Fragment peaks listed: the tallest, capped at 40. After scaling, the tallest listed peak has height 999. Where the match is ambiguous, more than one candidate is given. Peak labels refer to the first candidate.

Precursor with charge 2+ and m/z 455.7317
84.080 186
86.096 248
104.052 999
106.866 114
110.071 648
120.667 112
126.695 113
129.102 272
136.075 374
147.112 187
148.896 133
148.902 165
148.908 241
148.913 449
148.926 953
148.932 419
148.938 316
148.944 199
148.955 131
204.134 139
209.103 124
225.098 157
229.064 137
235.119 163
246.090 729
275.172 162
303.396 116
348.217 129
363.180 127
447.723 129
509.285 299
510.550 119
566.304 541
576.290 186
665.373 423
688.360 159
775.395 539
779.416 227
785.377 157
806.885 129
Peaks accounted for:
mz,ion
147.112,y1
204.134,y2
275.172,y3
509.285,y5
566.304,y6
665.373,y7
779.416,y8
246.090,b2
129.102,y1-18
229.064,b2-17
209.103,int. HA
235.119,int. PH
363.180,int. GPHA
84.080,imm. K-17
104.052,imm. M
110.071,imm. H
Best match: MNVGPHAGK [99%]
Modifications: none
Molecular formula: C38H63N13O11S
Calculated monoisotopic mass: 909.4491 Da
Explained intensity: 48%
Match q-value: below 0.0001
Neutral mass: 909.449 Da
Stretches of unproven order: P5-H6

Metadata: Material from Prevotella intermedia ATCC 25611 = DSM 20706 was analysed. Sample details: strain: ATCC 25611. Proteins were digested with trypsin. Measured on Orbitrap Fusion Lumos.